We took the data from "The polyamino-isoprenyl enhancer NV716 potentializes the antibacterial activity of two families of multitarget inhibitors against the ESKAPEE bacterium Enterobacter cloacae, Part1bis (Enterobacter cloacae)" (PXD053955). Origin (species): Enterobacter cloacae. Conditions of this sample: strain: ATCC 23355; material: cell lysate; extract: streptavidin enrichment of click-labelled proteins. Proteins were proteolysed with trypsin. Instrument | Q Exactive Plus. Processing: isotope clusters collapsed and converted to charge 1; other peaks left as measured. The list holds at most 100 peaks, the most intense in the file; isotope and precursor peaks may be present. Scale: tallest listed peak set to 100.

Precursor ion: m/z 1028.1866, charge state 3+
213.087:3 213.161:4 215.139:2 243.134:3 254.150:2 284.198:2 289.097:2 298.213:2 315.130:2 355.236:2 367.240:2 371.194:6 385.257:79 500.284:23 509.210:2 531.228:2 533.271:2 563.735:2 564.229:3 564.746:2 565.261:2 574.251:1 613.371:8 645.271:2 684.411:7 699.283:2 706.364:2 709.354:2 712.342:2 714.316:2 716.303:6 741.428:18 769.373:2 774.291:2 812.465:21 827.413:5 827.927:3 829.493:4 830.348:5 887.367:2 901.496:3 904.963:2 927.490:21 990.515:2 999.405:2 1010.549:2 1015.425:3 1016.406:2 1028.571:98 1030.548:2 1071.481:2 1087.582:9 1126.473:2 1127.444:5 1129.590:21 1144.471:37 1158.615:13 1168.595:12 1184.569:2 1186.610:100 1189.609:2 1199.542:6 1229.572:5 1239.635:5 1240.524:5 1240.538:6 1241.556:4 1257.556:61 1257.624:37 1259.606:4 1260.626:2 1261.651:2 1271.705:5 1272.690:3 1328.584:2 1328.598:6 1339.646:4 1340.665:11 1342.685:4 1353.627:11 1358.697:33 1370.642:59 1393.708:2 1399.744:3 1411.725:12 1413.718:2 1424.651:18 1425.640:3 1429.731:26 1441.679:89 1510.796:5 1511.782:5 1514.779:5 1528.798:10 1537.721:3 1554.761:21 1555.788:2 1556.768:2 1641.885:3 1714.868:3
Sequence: IEQC[Carbamidomethyl]NANGEQILAIVATAGTTDAGAIDPLR
Chance of being right: 0.99
Modified residues: carbamidomethylation on C4
Precursor mass error: -0.7 ppm
Neutral mass: 3081.538 Da
Ions assigned: int DP 213.087, int IV 213.161, a2 215.139, b2 243.134, int AIV 284.198, int QC[Carbamidomethyl] 289.097, int ILA 298.213, int GEQ 315.130, int QIL 355.236, b3 371.194, y3 385.257, y4 500.284, b4 531.228, y5 613.371, b5 645.271, y6 684.411, b6-NH3 699.283, y15-H2O^2 706.364, b6 716.303, y7 741.428, y8 812.465, b7 830.348, b8 887.367, y9 927.490, b9 1016.406, b10-NH3 1127.444, y11 1129.590, b10 1144.471, y12-H2O 1168.595, y12 1186.610, y13-H2O 1239.635, b11-NH3 1240.524, b11 1257.556, y14 1358.697, b12 1370.642, y15-H2O 1411.725, b13-NH3 1424.651, y15 1429.731, b13 1441.679, y16-H2O 1510.796, y16-NH3 1511.782, y16 1528.798, b14 1554.761, y17 1641.885